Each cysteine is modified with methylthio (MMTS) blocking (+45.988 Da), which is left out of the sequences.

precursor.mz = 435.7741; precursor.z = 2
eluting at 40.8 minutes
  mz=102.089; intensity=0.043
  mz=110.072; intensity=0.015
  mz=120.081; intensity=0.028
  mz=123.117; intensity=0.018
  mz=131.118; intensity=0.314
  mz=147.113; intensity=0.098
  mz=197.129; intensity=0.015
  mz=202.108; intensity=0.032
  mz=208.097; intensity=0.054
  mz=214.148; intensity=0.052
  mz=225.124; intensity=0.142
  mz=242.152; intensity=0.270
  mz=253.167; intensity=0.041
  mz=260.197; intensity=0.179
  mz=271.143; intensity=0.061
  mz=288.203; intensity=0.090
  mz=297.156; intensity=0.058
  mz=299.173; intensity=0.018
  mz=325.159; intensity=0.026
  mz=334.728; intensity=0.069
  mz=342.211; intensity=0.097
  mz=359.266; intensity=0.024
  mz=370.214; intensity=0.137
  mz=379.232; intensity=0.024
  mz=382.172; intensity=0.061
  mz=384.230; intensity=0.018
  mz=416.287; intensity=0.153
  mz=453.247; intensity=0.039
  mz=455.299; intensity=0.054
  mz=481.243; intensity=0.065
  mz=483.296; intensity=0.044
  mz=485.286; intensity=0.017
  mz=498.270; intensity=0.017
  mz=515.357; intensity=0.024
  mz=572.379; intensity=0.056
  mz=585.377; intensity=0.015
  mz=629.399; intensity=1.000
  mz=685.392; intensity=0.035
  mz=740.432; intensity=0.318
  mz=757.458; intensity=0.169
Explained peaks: y1 = 147.113 | y2 = 260.197 | y3 = 359.266 | y4 = 416.287 | y5 = 515.357 | y6 = 572.379 | y7 = 629.399 | y8 = 757.458 | y8++ = 379.232 | b2 = 242.152 | b3 = 299.173 | y8-NH3 = 740.432 | b2-NH3 = 225.124 | internal GGVG = 271.143
Assignment: LQGGVGVIK
Confidence: 0.50
Could also be: IQGGVGVIK (0.50)
Neutral mass: 869.534 Da

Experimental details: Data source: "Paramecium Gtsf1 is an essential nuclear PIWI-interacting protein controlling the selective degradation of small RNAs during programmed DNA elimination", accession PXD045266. Organism(s): Paramecium triaurelia. Sample conditions: strain: 51; material: whole cells; time: about 1.5 h before onset of autogamy; extract: anti-FLAG immunoprecipitation. Cleavage enzyme: trypsin. MS/MS acquired on LTQ Orbitrap Elite.